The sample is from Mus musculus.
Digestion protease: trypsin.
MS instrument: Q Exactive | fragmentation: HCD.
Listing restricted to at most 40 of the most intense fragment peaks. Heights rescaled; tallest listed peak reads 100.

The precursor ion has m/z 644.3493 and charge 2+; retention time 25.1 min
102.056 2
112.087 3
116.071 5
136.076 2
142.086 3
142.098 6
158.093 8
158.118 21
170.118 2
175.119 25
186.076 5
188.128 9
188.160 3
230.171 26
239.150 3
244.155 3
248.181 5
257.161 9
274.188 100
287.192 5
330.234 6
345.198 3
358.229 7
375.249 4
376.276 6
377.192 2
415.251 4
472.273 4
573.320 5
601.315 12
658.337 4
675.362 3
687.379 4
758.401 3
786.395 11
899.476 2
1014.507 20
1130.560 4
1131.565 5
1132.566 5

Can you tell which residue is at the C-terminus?
R = arginine.

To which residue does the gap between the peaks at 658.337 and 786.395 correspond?
It works out to 128.058, which fits glutamine (Q) (residue mass 128.059).

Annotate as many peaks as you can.
- 175.12: y1 +R
- 274.19: y2 +V
- 687.38: y6
- 287.19: b1 +(+229.16)-G
- 358.23: b2 +A
- 415.25: b3 +G
- 472.27: b4 +G
- 601.32: b5 +Q(+0.98)
- 658.34: b6 +G
- 786.40: b7 +Q
- 899.48: b8 +L
- 1014.51: b9 +D
- 158.09: y1-17
- 257.16: y2-17
- 330.23: a2
- 573.32: a5
- 758.40: a7
- 112.09: immonium R-17
- 230.17: cleaved tag

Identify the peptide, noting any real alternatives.
- (+229.16)-GAGGQ(+0.98)GQLDVR (prob. 99%)